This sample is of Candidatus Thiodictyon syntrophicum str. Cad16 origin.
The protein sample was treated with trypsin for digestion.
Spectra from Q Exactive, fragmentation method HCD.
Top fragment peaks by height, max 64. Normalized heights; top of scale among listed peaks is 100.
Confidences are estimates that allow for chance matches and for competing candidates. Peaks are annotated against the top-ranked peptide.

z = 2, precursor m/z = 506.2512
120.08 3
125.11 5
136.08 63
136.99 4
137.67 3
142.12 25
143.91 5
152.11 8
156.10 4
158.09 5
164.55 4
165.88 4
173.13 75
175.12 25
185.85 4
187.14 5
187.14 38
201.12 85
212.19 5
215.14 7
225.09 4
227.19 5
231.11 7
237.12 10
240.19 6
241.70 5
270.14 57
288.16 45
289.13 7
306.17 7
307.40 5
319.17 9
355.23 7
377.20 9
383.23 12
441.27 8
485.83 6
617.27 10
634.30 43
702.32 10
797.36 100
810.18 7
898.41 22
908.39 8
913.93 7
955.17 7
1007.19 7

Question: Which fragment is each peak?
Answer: y1 +R (175.12), y3 +AM (377.20), y5 +QE (634.30), y6 +Y (797.36), y7 +T (898.41), b2 +LT (215.14), y1-NH3 (158.09), y2-NH3 (289.13), y5-NH3 (617.27), a2 (187.14), immonium Y (136.08)

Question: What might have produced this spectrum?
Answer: {"LTYQEAMR": "99%"}

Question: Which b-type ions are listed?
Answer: b2.

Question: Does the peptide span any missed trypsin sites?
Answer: Zero.

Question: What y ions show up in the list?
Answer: y1, y3, y5, y6 and y7.